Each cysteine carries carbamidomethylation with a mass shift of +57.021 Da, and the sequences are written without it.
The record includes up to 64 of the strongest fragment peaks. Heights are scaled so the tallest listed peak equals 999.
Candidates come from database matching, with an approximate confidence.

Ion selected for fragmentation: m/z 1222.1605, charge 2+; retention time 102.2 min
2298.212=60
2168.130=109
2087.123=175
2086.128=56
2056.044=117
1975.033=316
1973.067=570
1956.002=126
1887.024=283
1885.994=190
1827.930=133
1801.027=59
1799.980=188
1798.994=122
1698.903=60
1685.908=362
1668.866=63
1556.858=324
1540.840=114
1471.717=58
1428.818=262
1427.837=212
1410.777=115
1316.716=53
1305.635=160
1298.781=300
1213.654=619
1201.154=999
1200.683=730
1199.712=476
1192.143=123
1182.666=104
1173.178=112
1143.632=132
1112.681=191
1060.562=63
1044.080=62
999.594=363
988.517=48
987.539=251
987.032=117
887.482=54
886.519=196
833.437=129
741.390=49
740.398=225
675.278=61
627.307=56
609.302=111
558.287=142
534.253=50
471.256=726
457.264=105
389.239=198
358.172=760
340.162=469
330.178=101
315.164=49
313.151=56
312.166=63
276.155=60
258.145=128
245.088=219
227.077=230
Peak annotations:
m/z 276.155: y2
m/z 389.239: y3
m/z 886.519: y7
m/z 999.594: y8
m/z 1112.681: y9
m/z 1199.712: y10
m/z 1298.781: y11
m/z 1427.837: y12
m/z 1556.858: y13
m/z 1685.908: y14
m/z 1798.994: y15
m/z 1973.067: y17
m/z 987.032: y17 2+
m/z 2086.128: y18
m/z 1143.632: y20 2+
m/z 245.088: b2
m/z 358.172: b3
m/z 471.256: b4
m/z 558.287: b5
m/z 1827.930: b16
m/z 1956.002: b17
m/z 2168.130: b19
m/z 258.145: y2-H2O
m/z 1410.777: y12-NH3
m/z 1668.866: y14-NH3
m/z 227.077: b2-H2O
m/z 340.162: b3-H2O
m/z 627.307: b6-H2O
m/z 740.398: b7-H2O
m/z 330.178: a3
m/z 1213.654: precursor-NH3 2+
m/z 987.539: y17 2+ 13C
Top hit: (+43.01)-NSLISSLEEEVSILNRQVLEK (0.99)
Modifications: carbamylation on the N-terminus | Calculated mass: 2442.2966 Da | Precursor mass error: +4.0 ppm | Bonds covered: 18 of 20 | Protein: Nuclear mitotic apparatus protein 1 (NUMA1, Q14980) | Location: 1224-1244 | Neutral mass: 2442.306 Da

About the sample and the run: The sample material stems from Homo sapiens. Conditions of this sample: strain: U2OS; treatment: untreated; time: 0 h; extract: His10-SUMO-2 conjugate purification (denaturing). Proteins were subjected to digestion with trypsin. Precursors were fragmented using HCD.